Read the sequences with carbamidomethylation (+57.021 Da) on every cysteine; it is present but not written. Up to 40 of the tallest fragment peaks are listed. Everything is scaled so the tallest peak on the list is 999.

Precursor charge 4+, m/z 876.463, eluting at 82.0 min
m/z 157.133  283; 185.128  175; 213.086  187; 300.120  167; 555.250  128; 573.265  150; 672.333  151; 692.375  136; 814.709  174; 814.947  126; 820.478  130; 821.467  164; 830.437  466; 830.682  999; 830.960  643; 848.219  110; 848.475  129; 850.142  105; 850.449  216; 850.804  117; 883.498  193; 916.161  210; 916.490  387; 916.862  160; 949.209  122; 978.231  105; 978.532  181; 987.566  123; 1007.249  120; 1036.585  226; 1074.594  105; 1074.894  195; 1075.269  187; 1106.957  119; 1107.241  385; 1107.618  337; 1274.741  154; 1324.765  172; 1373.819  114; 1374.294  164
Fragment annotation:
  157.133 a2
  185.128 b2
  830.437 y31++++
  830.682 y31++++ isotope
  916.161 y25+++
  916.490 y25+++ isotope
  978.532 y17-H2O++
  987.566 y9-NH3
Candidate: LAPDSSSVVVSGLM[+15.9949]VATKYEVSVYALKDTLTSR (60%)
Measured neutral mass: 3501.823 Da

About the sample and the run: Species sampled: Homo sapiens. Which fragmentation method? HCD.